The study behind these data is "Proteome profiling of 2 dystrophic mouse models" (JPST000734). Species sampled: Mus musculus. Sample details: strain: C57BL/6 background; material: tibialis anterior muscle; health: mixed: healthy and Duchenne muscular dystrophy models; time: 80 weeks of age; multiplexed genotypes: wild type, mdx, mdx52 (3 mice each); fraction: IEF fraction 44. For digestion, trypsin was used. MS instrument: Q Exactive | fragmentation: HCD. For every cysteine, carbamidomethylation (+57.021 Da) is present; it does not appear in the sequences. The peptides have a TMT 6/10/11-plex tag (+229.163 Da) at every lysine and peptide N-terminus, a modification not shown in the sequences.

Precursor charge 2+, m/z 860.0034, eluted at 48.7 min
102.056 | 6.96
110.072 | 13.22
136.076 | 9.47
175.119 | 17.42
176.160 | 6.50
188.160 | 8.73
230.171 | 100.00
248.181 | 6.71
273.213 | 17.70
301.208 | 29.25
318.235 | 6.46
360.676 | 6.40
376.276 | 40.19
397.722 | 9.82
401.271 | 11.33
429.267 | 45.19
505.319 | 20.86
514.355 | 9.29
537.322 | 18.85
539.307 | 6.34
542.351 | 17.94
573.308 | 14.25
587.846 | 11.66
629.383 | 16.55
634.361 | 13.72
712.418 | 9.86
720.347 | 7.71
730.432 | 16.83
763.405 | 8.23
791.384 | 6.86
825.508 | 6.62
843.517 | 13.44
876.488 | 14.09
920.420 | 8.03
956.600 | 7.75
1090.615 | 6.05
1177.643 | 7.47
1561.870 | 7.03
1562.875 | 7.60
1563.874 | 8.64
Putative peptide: AQLSTILEEEK, 99%
Formula: C70[13C]8H133N15[15N]2O25
Calculated mass: 1717.9868 Da
Precursor error: +3.2 ppm
Intensity explained: 70%
Taxon: Mus musculus
Order not shown by the fragments: none
Peak annotations: 230.171 -> tag ion | 429.267 -> b2 | 376.276 -> y1 | 301.208 -> b1 | 505.319 -> y2 | 542.351 -> b3 | 273.213 -> a1 | 730.432 -> b5 | 629.383 -> b4 | 876.488 -> y5 | 634.361 -> y3 | 843.517 -> b6 | 401.271 -> a2 | 712.418 -> b5-H2O | 514.355 -> a3 | 763.405 -> y4 | 956.600 -> b7 | 1177.643 -> y8 | 102.056 -> imm(E) | 825.508 -> b6-H2O | 1090.615 -> y7